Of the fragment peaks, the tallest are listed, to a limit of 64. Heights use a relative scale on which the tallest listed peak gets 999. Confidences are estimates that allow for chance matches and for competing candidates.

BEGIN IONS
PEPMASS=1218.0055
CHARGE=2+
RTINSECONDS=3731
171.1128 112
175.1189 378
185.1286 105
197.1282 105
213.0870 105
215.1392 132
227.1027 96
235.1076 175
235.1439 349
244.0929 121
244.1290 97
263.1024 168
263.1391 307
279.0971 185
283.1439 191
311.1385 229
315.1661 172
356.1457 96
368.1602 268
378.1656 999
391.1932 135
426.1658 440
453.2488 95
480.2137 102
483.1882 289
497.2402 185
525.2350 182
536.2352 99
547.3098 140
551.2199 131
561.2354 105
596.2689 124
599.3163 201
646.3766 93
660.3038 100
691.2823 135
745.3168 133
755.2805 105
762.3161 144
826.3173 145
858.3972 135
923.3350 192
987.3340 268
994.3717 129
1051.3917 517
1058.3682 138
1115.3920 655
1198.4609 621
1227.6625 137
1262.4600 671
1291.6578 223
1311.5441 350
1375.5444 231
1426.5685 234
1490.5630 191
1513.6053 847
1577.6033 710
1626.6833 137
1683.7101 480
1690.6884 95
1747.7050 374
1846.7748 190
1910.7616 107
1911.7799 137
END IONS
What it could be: no confident match
Measured neutral mass: 2433.996 Da

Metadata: Experimental condition: organism: SEM1b microbial consortium (Ruminiclostridium thermocellum, Coprothermobacter proteolyticus, Methanothermobacter thermautotrophicus and others); material: cells from culture; medium: spruce cellulose medium; time: 23 h. Protein digestion was performed with trypsin. How were the spectra acquired? On Q Exactive, using HCD.